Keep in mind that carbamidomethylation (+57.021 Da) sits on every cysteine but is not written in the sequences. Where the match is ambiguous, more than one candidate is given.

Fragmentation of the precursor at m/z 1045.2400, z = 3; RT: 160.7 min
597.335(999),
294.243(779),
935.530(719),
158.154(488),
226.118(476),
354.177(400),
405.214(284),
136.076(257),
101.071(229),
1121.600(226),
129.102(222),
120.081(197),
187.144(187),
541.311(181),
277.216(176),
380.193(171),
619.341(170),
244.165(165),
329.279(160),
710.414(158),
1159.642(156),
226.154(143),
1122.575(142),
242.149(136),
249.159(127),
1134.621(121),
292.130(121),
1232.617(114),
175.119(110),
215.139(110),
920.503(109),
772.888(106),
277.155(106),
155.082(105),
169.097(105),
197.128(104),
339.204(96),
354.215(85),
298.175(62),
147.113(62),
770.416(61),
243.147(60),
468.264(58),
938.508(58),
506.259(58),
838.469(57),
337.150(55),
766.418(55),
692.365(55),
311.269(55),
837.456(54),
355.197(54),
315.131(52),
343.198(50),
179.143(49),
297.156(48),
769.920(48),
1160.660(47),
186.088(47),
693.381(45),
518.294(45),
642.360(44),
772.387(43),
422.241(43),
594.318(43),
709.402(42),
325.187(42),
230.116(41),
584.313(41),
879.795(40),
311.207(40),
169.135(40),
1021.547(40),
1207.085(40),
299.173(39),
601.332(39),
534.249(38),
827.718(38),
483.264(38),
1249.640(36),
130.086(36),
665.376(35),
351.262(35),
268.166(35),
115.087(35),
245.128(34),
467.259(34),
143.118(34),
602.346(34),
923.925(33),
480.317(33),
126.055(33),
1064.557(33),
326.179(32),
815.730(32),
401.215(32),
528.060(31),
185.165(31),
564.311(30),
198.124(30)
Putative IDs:
#1 LYQLTPKPFAPAGATLTIQGEPGALPQQPK as its M+1 isotope - fairly confident, 85%
Modifications: none | Cleavages seen: 14 of 29 | Protein match: BRD4-interacting chromatin-remodeling complex-associated protein (BICRA, Q9NZM4) | Position in protein: 363-392 | Precursor neutral mass: 3132.698 Da (M+1 peak)
Assigned peaks: 147.11 -> y1, 244.17 -> y2, 597.34 -> y5, 299.17 -> y5^2+, 710.41 -> y6, 838.47 -> y8, 935.53 -> y9, 468.26 -> y9^2+, 1064.56 -> y10, 1121.60 -> y11, 1249.64 -> y12, 277.16 -> b2, 405.21 -> b3, 518.29 -> b4, 619.34 -> b5, 1159.64 -> b10, 129.10 -> y1-H2O, 130.09 -> y1-NH3, 226.15 -> y2-H2O, 354.22 -> y3-H2O, 355.20 -> y3-NH3, 483.26 -> y4-NH3, 693.38 -> y6-NH3, 1232.62 -> y12-NH3, 601.33 -> b5-H2O, 769.92 -> b15-H2O^2+, 770.42 -> b15-NH3^2+, 249.16 -> a2, 226.12 -> internal-PAG, 242.15 -> internal-GAL, 297.16 -> internal-APAG, 315.13 -> internal-QGE, 325.19 -> internal-QLT-H2O, 339.20 -> internal-LPQ, 343.20 -> internal-QLT, 354.18 -> internal-PQQ, 467.26 -> internal-LPQQ, 506.26 -> internal-YQLT, 541.31 -> internal-PKPFA, 564.31 -> internal-PGALPQ, 101.07 -> imm Q, 120.08 -> imm F, 136.08 -> imm Y

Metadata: The sample under study is from Homo sapiens. The sample: material: peripheral blood mononuclear cells; treatment: untreated control; extract: nuclear proteins; method: Q Exactive LC-MS/MS. The digest was prepared with trypsin. Fragmented using HCD.